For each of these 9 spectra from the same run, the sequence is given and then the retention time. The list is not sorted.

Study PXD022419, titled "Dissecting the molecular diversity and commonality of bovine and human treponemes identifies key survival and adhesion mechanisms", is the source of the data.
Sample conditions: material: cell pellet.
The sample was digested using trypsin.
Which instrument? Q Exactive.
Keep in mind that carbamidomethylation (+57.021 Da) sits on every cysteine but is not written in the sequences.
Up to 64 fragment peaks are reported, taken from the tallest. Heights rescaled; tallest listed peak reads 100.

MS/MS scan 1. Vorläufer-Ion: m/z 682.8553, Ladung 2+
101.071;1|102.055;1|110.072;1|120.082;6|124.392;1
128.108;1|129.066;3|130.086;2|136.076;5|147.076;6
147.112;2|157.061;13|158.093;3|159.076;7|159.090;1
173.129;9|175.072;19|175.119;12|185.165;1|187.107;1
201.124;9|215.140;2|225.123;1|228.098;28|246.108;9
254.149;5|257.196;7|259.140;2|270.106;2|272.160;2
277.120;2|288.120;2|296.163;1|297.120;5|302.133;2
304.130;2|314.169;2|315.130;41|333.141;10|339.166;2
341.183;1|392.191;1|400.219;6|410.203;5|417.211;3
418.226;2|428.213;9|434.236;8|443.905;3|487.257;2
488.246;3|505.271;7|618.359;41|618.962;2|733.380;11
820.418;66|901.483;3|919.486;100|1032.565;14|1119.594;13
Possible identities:
  SSASIVSDIAGTTR (confidence 99%)
Interpreted peaks:
- 101.071: internal-AG-CO
- 129.066: internal-AG
- 147.076: a(2)
- 157.061: b(2)-H2O
- 158.093: y(1)-NH3
- 159.076: internal-SA
- 173.129: internal-SI-CO
- 175.072: b(2)
- 175.119: y(1)
- 187.107: internal-VS
- 201.124: internal-SI
- 228.098: b(3)-H2O
- 246.108: b(3)
- 254.149: internal-ASI-H2O
- 259.140: y(2)-NH3
- 272.160: internal-ASI
- 302.133: internal-VSD
- 315.130: b(4)-H2O
- 333.141: b(4)
- 417.211: y(4)-NH3
- 428.213: b(5)-H2O
- 434.236: y(4)
- 487.257: y(5)-H2O
- 488.246: y(5)-NH3
- 505.271: y(5)
- 618.359: y(6)
- 733.380: y(7)
- 820.418: y(8)
- 901.483: y(9)-H2O
- 919.486: y(9)
- 1032.565: y(10)
- 1119.594: y(11)
Elution time: 46.7 minutes

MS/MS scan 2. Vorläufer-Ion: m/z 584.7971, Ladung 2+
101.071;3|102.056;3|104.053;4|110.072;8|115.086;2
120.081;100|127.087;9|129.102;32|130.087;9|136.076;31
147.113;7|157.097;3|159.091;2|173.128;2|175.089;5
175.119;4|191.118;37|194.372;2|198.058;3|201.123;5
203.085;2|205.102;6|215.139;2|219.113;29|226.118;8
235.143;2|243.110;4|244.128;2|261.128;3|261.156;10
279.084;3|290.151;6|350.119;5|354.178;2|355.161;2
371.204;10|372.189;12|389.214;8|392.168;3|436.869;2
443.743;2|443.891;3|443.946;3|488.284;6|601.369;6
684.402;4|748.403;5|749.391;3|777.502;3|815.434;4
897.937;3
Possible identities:
  FAAMM[+15.9949]LVQNK (confidence 98%)
Interpreted peaks:
- 101.071: Imm-Q
- 104.053: Imm-M
- 120.081: Imm-F
- 129.102: y(1)-H2O
- 130.087: y(1)-NH3
- 147.113: y(1)
- 175.089: internal-AM-CO
- 191.118: a(2)
- 203.085: internal-AM
- 219.113: b(2)
- 243.110: internal-QN
- 244.128: y(2)-NH3
- 261.128: internal-M[+15.9949]L
- 261.156: y(2)
- 279.084: internal-MM[+15.9949]
- 290.151: b(3)
- 350.119: internal-AMM[+15.9949]
- 371.204: y(3)-H2O
- 372.189: y(3)-NH3
- 389.214: y(3)
- 392.168: internal-MM[+15.9949]L
- 488.284: y(4)
- 601.369: y(5)
- 684.402: y(6)-CH4SO
- 748.403: y(6)
Elution time: 45.5 minutes

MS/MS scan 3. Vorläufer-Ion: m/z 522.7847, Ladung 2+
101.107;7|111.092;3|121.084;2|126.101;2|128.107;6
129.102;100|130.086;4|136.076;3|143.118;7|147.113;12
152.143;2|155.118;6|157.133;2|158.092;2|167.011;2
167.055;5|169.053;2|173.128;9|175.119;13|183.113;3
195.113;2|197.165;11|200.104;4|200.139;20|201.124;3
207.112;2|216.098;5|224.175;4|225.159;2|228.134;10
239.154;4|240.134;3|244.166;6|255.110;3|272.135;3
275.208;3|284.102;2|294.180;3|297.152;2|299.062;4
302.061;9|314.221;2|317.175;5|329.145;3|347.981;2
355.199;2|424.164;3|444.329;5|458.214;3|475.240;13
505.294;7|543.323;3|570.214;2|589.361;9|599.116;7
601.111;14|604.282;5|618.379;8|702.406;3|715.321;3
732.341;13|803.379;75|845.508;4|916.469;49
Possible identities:
  KLAQEWNR (confidence 99%)
Interpreted peaks:
- 101.107: a(1)
- 158.092: y(1)-NH3
- 175.119: y(1)
- 224.175: b(2)-H2O
- 225.159: b(2)-NH3
- 272.135: y(2)-NH3
- 329.145: internal-AQE
- 458.214: y(3)-NH3
- 475.240: y(3)
- 604.282: y(4)
- 715.321: y(5)-NH3
- 732.341: y(5)
- 803.379: y(6)
- 916.469: y(7)
Elution time: 25.6 minutes

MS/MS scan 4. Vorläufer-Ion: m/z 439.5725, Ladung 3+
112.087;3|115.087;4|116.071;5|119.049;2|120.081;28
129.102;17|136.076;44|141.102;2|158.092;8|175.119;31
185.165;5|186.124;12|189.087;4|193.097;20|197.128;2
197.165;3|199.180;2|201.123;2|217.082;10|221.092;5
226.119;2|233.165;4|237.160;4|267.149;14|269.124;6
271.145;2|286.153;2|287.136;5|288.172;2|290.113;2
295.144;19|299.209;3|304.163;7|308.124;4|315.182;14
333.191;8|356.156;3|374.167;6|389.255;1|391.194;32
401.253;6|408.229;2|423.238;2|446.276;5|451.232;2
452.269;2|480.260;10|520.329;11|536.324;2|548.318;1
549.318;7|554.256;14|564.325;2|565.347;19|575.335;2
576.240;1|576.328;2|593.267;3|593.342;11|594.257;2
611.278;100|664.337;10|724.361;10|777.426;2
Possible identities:
  GKFFLIGYSER (confidence 99%)
Interpreted peaks:
- 112.087: Imm-R-NH3
- 120.081: Imm-F
- 136.076: Imm-Y
- 158.092: y(1)-NH3
- 175.119: y(1)
- 186.124: b(2)
- 189.087: internal-SE-CO
- 193.097: internal-GY-CO
- 217.082: internal-SE
- 221.092: internal-GY
- 267.149: internal-FF-CO
- 286.153: y(2)-H2O
- 287.136: y(2)-NH3
- 288.172: b(5)-H2O(2+)
- 290.113: internal-GYS-H2O
- 295.144: internal-FF
- 304.163: y(2)
- 308.124: internal-GYS
- 315.182: b(3)-H2O
- 333.191: b(3)
- 374.167: y(3)-NH3
- 391.194: y(3)
- 408.229: internal-FFL
- 423.238: internal-KFF
- 480.260: b(4)
- 536.324: internal-KFFL
- 554.256: y(4)
- 565.347: a(5)
- 575.335: b(5)-H2O
- 593.267: y(5)-H2O
- 593.342: b(5)
- 594.257: y(5)-NH3
- 611.278: y(5)
- 724.361: y(6)
Elution time: 52.4 minutes

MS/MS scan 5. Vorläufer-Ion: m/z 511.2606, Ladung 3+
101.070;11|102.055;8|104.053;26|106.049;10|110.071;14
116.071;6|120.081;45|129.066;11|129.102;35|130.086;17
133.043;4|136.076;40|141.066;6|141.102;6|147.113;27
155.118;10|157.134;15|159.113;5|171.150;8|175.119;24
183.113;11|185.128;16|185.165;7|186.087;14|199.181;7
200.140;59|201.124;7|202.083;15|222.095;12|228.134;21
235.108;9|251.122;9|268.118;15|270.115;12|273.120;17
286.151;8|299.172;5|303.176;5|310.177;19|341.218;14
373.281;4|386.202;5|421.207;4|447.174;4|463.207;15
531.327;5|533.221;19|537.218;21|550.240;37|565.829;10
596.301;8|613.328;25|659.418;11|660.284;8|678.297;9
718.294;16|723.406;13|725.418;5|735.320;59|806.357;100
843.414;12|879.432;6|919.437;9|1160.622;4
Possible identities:
  NLISNAIAGQSCQR (confidence 99%)
Interpreted peaks:
- 101.070: Imm-Q
- 129.066: internal-AG
- 133.043: Imm-C(cam)
- 157.134: internal-AI-CO
- 175.119: y(1)
- 183.113: internal-IS-H2O
- 185.128: internal-AI
- 186.087: internal-NA
- 200.140: a(2)
- 201.124: internal-IS
- 202.083: internal-SN
- 228.134: b(2)
- 273.120: internal-SNA
- 286.151: y(2)-NH3
- 299.172: internal-NAI
- 303.176: y(2)
- 341.218: b(3)
- 386.202: internal-ISNA
- 463.207: y(3)
- 550.240: y(4)
- 596.301: b(6)-NH3
- 613.328: b(6)
- 660.284: y(5)-H2O
- 678.297: y(5)
- 718.294: y(6)-NH3
- 735.320: y(6)
- 806.357: y(7)
- 919.437: y(8)
Elution time: 46.0 minutes

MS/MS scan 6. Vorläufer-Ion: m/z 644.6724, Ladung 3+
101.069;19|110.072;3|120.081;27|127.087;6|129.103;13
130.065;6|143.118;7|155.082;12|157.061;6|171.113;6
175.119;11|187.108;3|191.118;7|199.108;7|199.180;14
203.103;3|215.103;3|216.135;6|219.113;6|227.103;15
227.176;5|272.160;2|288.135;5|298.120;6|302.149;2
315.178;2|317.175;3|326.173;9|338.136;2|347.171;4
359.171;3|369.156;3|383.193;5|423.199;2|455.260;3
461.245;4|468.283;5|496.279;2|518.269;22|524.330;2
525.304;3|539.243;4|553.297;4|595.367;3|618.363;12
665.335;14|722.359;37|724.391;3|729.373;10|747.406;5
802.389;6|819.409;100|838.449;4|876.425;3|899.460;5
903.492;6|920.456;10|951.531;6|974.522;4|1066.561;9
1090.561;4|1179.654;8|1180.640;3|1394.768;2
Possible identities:
  FAQPEVGLGITPGFGGTQR (confidence 99%)
Interpreted peaks:
- 120.081: Imm-F
- 127.087: internal-PG-CO
- 143.118: internal-GL-CO
- 155.082: internal-PG
- 171.113: internal-GL
- 175.119: y(1)
- 191.118: a(2)
- 199.108: internal-TP
- 219.113: b(2)
- 227.103: internal-PE
- 272.160: internal-GIT
- 302.149: internal-PGF
- 326.173: internal-PEV
- 347.171: b(3)
- 359.171: internal-PGFG
- 383.193: internal-PEVG
- 461.245: y(4)
- 496.279: internal-PEVGL
- 518.269: y(5)
- 553.297: internal-PEVGLG
- 665.335: y(6)
- 722.359: y(7)
- 802.389: y(8)-NH3
- 819.409: y(8)
- 899.460: b(9)
- 920.456: y(9)
- 1090.561: y(11)
Further peaks fit a co-eluting peptide: IIVDVSKLDLNEALHVR (3+, m/z 645.38): b(2) 227.176, y(4) 524.330, y(5) 595.367, y(7) 838.449, y(8) 951.531, y(9) 1066.561, y(12) 1394.768
Elution time: 59.8 minutes

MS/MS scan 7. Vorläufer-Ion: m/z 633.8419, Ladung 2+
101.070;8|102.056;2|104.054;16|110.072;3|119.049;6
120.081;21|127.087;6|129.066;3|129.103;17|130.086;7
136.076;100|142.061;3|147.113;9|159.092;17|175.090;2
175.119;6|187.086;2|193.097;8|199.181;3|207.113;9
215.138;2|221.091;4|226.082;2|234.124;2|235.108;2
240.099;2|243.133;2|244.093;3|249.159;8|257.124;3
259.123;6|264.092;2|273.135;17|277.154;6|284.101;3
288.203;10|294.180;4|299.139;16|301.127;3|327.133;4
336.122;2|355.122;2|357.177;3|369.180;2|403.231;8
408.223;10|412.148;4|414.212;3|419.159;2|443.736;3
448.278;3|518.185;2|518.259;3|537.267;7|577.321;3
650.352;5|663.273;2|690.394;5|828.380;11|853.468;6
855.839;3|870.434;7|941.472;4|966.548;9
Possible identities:
  NWLYLESTIK (confidence 99%)
Interpreted peaks:
- 102.056: Imm-E
- 129.103: y(1)-H2O
- 130.086: y(1)-NH3
- 136.076: Imm-Y
- 147.113: y(1)
- 159.092: Imm-W
- 215.138: internal-TI
- 243.133: internal-LE
- 249.159: internal-LY-CO
- 273.135: a(2)
- 277.154: internal-LY
- 284.101: b(2)-NH3
- 301.127: b(2)
- 414.212: b(3)
- 448.278: y(4)
- 577.321: y(5)
- 690.394: y(6)
- 853.468: y(7)
- 966.548: y(8)
Further peaks fit a co-eluting peptide: AYQQDGYAMGYLENFK (3+, m/z 633.29): b(2) 235.108, y(2) 294.180, y(3) 408.223, y(4) 537.267, y(5) 650.352, b(6) 663.273, y(7) 870.434
Elution time: 61.5 minutes

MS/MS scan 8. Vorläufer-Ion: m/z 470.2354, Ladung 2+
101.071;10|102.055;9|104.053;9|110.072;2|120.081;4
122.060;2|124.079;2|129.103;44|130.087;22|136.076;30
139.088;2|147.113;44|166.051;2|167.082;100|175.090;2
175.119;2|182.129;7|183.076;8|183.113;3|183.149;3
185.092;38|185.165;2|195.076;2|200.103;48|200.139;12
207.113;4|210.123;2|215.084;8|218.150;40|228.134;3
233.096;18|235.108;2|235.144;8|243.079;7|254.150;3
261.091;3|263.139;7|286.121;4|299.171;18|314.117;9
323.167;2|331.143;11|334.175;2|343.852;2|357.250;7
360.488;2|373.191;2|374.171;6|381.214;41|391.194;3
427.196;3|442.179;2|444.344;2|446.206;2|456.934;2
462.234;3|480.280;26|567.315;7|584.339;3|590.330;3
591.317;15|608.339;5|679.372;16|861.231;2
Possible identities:
  EMAQVYAK (confidence 99%)
Interpreted peaks:
- 101.071: Imm-Q
- 102.055: a(1)
- 104.053: Imm-M
- 129.103: y(1)-H2O
- 130.087: y(1)-NH3
- 136.076: Imm-Y
- 147.113: y(1)
- 200.103: internal-AQ
- 200.139: y(2)-H2O
- 207.113: internal-YA-CO
- 218.150: y(2)
- 228.134: internal-QV
- 233.096: a(2)
- 235.108: internal-YA
- 235.144: internal-VY-CO
- 243.079: b(2)-H2O
- 261.091: b(2)
- 263.139: internal-VY
- 299.171: internal-AQV
- 314.117: b(3)-H2O
- 331.143: internal-MAQ
- 334.175: internal-VYA
- 381.214: y(3)
- 442.179: b(4)-H2O
- 462.234: internal-AQVY
- 480.280: y(4)
- 591.317: y(5)-NH3
- 608.339: y(5)
- 679.372: y(6)
Elution time: 26.2 minutes

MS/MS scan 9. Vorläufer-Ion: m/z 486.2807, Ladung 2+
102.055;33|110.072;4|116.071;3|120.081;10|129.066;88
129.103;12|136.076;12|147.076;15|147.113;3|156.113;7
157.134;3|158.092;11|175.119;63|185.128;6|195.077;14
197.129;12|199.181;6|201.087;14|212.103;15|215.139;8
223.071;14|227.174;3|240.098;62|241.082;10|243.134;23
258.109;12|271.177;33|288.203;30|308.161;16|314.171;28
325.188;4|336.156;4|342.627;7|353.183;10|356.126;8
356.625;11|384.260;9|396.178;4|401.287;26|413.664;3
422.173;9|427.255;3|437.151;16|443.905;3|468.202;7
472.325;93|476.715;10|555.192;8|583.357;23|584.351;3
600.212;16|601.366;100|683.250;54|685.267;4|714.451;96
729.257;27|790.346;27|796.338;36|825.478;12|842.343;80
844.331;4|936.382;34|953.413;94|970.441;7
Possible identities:
  EQLEAIIR (confidence 99%)
Interpreted peaks:
- 102.055: a(1)
- 157.134: internal-AI-CO
- 158.092: y(1)-NH3
- 175.119: y(1)
- 185.128: internal-AI
- 199.181: internal-II-CO
- 201.087: internal-EA
- 215.139: internal-LE-CO
- 227.174: internal-II
- 240.098: b(2)-H2O
- 241.082: b(2)-NH3
- 243.134: internal-LE
- 258.109: b(2)
- 271.177: y(2)-NH3
- 288.203: y(2)
- 314.171: internal-LEA
- 353.183: b(3)-H2O
- 384.260: y(3)-NH3
- 401.287: y(3)
- 427.255: internal-LEAI
- 472.325: y(4)
- 583.357: y(5)-H2O
- 601.366: y(5)
- 714.451: y(6)
- 825.478: y(7)-NH3
Elution time: 43.4 minutes